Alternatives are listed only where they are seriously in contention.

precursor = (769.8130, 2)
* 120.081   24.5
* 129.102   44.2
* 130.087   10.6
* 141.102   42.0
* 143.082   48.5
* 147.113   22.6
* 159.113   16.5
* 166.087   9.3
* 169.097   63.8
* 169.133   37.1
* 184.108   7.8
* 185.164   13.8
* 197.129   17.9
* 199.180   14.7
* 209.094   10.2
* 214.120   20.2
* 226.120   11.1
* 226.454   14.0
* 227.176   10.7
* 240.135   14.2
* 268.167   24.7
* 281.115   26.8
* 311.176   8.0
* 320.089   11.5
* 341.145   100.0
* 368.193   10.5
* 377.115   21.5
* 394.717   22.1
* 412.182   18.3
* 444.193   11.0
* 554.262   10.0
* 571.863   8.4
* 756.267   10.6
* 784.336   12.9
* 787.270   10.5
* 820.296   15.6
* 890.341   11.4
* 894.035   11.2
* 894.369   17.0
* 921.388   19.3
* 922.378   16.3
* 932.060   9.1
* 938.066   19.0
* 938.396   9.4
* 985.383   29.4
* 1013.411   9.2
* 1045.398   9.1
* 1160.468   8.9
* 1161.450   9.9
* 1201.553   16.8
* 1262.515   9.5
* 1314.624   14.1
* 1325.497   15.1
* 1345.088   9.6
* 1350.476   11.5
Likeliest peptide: AAAPAGDPTGGM[Oxidation]GGMDF
Confidence: 45%
Close rivals: AAAPAGDPTGGMGGM[Oxidation]DF 45%
These differ only in where the modification sits.
Fragment matches under the best match: y1 (166.087) | y2 (281.115) | y8 (787.270) | y10 (985.383) | y14 (1325.497) | b2 (143.082) | b3 (214.120) | b4 (311.176) | b7 (554.262) | imm F (120.081)

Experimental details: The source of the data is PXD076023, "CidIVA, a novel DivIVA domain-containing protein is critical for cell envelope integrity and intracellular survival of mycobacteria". Experimental condition: organism: Mycobacterium smegmatis; material: cell lysate immunoprecipitate; treatment: anti-FLAG pull-down; time: 12 h growth. Digestion protease: trypsin. Run on orbitrap, fragmented with HCD.